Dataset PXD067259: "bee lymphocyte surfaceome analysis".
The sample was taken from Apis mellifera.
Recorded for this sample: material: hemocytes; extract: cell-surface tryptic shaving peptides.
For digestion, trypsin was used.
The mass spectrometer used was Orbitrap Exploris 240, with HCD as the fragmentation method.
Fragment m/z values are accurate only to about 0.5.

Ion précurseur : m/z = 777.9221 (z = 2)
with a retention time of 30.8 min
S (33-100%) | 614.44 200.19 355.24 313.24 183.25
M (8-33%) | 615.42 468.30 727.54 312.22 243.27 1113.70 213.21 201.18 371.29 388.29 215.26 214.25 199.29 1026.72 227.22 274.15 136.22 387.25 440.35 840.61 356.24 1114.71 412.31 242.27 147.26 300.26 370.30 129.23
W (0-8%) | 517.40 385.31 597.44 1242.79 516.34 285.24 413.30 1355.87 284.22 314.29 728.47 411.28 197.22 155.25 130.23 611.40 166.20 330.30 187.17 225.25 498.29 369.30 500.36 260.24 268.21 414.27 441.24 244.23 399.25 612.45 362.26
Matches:
  AQLESGEILPEQIK, 99%
Molecular formula: C68H115N17O24
Precursor error: -0.3 ppm
Share of listed intensity explained: 56%
From protein: PC4 and SFRS1-interacting protein (552332, A0A7M7RBI0)
Species: Apis mellifera
Neutral mass: 1553.830 Da
What each peak is:
m/z 147.26: y1 +K
m/z 260.24: y2 +I
m/z 388.29: y3 +Q
m/z 517.40: y4 +E
m/z 614.44: y5 +P
m/z 727.54: y6 +L
m/z 840.61: y7 +I
m/z 1026.72: y9 +GE
m/z 1113.70: y10 +S
m/z 1242.79: y11 +E
m/z 1355.87: y12 +L
m/z 200.19: b2 +AQ
m/z 313.24: b3 +L
m/z 129.23: y1-H2O
m/z 242.27: y2-H2O
m/z 243.27: y2-NH3
m/z 370.30: y3-H2O
m/z 371.29: y3-NH3
m/z 500.36: y4-NH3
m/z 597.44: y5-NH3
m/z 183.25: b2-NH3
m/z 285.24: a3
m/z 615.42: y5 iso1
m/z 728.47: y6 iso1
m/z 1114.71: y10 iso1